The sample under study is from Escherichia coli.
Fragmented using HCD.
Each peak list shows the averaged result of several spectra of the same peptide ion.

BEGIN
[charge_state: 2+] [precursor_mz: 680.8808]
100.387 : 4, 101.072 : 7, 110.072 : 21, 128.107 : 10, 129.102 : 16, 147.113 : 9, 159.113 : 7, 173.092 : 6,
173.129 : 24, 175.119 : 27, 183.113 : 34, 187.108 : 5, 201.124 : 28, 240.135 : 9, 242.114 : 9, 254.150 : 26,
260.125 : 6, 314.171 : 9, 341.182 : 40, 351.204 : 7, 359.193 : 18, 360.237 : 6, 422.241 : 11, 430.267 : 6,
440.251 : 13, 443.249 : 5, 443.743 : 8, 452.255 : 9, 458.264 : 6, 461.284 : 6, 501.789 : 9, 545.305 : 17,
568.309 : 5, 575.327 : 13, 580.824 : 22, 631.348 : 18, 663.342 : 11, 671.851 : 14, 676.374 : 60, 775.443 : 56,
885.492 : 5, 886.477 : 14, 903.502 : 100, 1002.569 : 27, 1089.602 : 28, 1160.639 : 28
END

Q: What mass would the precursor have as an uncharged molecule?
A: Neutral mass = 2 × (m/z − 1.00728) = 1359.747 Da.

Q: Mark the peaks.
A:
175.119  y(1) +R
360.237  y(3) +GK
461.284  y(4) +T
575.327  y(5) +N
676.374  y(6) +T
775.443  y(7) +V
903.502  y(8) +Q
452.255  y(8)^2
1002.569  y(9) +V
501.789  y(9)^2
1089.602  y(10) +S
545.305  y(10)^2
1160.639  y(11) +A
580.824  y(11)^2
631.348  y(12)^2 +T
201.124  b(2) +VT
359.193  b(4) +AS
458.264  b(5) +V
885.492  y(8)-H2O
886.477  y(8)-NH3
443.249  y(8)-H2O^2
443.743  y(8)-NH3^2
183.113  b(2)-H2O
254.150  b(3)-H2O
341.182  b(4)-H2O
440.251  b(5)-H2O
568.309  b(6)-H2O
173.129  a(2)
430.267  a(5)
159.113  internal-SV-CO
173.092  internal-TA
187.108  internal-SV
242.114  internal-TAS-H2O
260.125  internal-TAS
101.072  imm. Q

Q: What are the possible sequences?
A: VTASVQVTNTGKR
Est. probability: 99%

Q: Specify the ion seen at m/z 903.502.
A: m/z 903.502 corresponds to y(8), i.e. the last 8 residues (QVTNTGKR), charge 1+.

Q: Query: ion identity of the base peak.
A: m/z 903.502 is due to y(8), that is, the last 8 residues (QVTNTGKR), charge 1+.

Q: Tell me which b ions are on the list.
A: b2, b4 and b5.